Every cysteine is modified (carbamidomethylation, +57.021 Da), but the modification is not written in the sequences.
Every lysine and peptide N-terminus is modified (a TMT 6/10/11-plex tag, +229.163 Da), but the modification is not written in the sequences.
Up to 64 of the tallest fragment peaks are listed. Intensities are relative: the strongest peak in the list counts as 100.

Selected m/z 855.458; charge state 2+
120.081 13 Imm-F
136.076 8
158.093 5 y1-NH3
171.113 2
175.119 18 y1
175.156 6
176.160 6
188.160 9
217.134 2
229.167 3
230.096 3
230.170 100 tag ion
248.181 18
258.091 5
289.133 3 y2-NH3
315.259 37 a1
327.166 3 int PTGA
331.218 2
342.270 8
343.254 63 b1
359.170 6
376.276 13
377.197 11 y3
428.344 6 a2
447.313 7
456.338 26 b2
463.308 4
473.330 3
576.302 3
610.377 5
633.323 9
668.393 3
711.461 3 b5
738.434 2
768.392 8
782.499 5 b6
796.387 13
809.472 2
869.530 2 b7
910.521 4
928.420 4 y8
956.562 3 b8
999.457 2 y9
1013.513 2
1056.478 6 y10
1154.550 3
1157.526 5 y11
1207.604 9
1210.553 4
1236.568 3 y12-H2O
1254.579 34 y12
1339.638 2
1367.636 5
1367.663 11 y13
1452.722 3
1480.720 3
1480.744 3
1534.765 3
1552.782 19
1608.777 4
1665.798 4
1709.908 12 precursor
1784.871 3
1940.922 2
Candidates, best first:
#1 ILPTGASSFTEAMR [99%]
Molecular formula: C72[13C]4H125N18[15N]O23S
Peptide ends: one end was not made by the enzyme
Residues the ladder does not order: F9-E11, A12-M13

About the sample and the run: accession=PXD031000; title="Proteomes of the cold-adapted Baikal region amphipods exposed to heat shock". Sample conditions: organism: Eulimnogammarus verrucosus; material: whole body; mixed conditions: heat shock (24.6 °C, 24 h), control 6 °C before and after exposition, pooled reference. Cleaved with trypsin. Instrument | Q Exactive. The software merged each recognised isotope cluster into one peak at charge 1.